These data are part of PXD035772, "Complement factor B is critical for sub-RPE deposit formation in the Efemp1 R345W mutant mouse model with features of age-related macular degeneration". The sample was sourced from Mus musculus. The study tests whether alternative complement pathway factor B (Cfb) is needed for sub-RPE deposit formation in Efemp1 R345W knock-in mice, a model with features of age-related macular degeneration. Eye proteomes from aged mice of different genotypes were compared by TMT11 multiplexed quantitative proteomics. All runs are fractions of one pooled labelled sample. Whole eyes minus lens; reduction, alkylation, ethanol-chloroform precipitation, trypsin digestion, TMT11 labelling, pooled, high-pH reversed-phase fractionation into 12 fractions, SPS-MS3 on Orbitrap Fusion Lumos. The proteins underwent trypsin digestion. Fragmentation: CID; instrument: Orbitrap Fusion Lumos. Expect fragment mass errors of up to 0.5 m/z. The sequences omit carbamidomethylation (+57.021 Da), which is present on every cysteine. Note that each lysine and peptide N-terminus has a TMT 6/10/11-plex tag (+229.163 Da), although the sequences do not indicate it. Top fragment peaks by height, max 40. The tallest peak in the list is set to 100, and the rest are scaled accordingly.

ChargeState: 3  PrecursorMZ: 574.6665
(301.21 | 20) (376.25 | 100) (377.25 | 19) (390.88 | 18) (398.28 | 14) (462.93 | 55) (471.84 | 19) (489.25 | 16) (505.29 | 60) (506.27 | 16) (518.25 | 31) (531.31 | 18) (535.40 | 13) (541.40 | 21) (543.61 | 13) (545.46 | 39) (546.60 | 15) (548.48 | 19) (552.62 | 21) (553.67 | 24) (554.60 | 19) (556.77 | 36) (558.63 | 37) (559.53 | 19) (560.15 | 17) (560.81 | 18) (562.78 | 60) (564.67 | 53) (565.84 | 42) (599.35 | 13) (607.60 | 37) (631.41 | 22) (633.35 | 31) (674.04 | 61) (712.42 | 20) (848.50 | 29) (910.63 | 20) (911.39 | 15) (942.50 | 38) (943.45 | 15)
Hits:
1. QQILTEFQEK, probability 99%
Modified residues: only the fixed ones
Molecular formula: C72[13C]8H130N16[15N]2O23
Precursor error: +0.7 ppm
Share of listed intensity explained: 50%
Backbone bonds with an ion: 6 of 9
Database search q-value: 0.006
Neutral mass: 1720.978 Da
Order not shown by the fragments: Q1-I3, T5-E6
Marked peaks:
376.25 → y1
377.25 → y1 13C
390.88 → y4(2+)
398.28 → b5-18(2+)
462.93 → b6-18(2+)
471.84 → b6(2+)
505.29 → y2
506.27 → y2 13C
545.46 → b7(2+)
562.78 → y7(2+)
599.35 → b3
633.35 → y3
674.04 → b9(2+)
712.42 → b4
942.50 → b6
943.45 → b6 13C